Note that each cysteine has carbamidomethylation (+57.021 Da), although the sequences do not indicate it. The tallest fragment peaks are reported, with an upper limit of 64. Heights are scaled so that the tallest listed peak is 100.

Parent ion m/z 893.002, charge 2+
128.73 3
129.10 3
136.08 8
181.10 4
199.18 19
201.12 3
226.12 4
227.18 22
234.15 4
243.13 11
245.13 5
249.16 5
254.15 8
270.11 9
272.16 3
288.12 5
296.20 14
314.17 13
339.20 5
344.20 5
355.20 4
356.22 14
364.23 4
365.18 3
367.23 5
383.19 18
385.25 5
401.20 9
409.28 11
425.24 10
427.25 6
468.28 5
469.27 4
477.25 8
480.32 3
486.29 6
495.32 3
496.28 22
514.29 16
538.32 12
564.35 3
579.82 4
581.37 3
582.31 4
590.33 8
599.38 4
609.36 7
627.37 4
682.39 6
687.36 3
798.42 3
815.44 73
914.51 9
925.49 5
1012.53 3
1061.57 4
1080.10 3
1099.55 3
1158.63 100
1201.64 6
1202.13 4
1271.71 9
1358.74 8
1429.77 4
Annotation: 129.10 -> y1-18, 199.18 -> a2, 201.12 -> internal-SL, 226.12 -> internal-PQ, 227.18 -> b2, 234.15 -> y2, 243.13 -> internal-LE, 245.13 -> internal-PF, 254.15 -> internal-ASL-18, 270.11 -> internal-EAS-18, 272.16 -> internal-ASL, 288.12 -> internal-EAS, 314.17 -> internal-LEA, 339.20 -> internal-PQL, 344.20 -> internal-PFV, 356.22 -> b3, 401.20 -> internal-LEAS, 427.25 -> b4, 477.25 -> y4, 486.29 -> a5, 496.28 -> b5-18, 514.29 -> b5, 579.82 -> y10^2, 582.31 -> internal-PQLGW, 590.33 -> y5, 599.38 -> a6, 609.36 -> b6-18, 627.37 -> b6, 682.39 -> internal-PFVPQL, 798.42 -> y7-17, 815.44 -> y7, 914.51 -> y8, 1061.57 -> y9, 1158.63 -> y10, 1271.71 -> y11, 1358.74 -> y12, 1429.77 -> y13
Best hit: ILEASLPFVPQLGWSK
Confidence in the match: very strong
Modifications: none | Chemical formula: C86H133N19O22 | Monoisotopic mass: 1783.9873 Da | Bonds covered: 11 of 15 | Protein match: Ubiquinone biosynthesis protein (PSYICH_LOCUS2967, A0A9P0G906) | Position in protein: 584-599

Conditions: Material from Psylliodes chrysocephalus was analysed. Recorded for this sample: material: whole body, adult females (pool of 4). Protease for the digest: trypsin. Mass spectrometer Q Exactive, fragmentation HCD.